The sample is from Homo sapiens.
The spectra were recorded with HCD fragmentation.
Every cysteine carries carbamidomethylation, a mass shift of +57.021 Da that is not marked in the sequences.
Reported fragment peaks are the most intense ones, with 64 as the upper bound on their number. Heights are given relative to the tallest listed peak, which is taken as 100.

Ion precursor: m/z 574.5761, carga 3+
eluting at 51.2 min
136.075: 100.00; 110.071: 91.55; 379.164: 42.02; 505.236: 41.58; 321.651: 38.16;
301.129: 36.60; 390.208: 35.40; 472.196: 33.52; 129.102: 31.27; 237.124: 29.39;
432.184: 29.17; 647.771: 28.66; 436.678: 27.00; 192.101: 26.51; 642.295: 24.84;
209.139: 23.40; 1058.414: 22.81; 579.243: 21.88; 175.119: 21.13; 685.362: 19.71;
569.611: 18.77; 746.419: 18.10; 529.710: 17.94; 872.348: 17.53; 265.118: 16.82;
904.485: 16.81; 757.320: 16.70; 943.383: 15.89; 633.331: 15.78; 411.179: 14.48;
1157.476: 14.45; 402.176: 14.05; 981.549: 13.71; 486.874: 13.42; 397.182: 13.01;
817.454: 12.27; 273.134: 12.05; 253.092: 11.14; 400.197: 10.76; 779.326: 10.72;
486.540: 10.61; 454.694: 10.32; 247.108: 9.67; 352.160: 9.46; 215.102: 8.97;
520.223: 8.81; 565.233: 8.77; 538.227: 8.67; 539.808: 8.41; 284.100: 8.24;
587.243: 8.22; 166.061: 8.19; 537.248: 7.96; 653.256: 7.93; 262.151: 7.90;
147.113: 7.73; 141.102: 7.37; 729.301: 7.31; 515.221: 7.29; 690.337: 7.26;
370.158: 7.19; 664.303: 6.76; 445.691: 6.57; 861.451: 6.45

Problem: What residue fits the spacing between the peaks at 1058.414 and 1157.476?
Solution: Observed 99.062, residue mass 99.068, matched to valine (V).

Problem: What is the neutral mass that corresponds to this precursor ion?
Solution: The m/z less the proton mass (1.00728), all multiplied by 3, is 1720.706 Da.

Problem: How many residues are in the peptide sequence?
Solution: Length: 14 residues.

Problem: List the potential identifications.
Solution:
1) YTYHVDAN(deam)DHDQSR - 99%

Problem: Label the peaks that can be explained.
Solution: imm. Y 136.08, imm. H 110.07, y6(2+) 379.16, y4 505.24, y5(2+) 321.65, YH internal 301.13, y3 390.21, y8(2+) 472.20, a2 237.12, y11(3+) 432.18, y11(2+) 647.77, y7(2+) 436.68, y5 642.30, y9 1058.41, y10(2+) 579.24, y1 175.12, y9(2+) 529.71, y7 872.35, b2 265.12, y6 757.32, y8 943.38, y10 1157.48, TYH internal 402.18, y12(3+)+i 486.87, YH-28 internal 273.13, DH internal 253.09, YHV internal 400.20, y12(3+) 486.54, b2-18 247.11, HVD internal 352.16, VD internal 215.10, y13(3+) 520.22, y2 262.15, y12(2+) 729.30, YHVD internal 515.22, y6-18(2+) 370.16, b5 664.30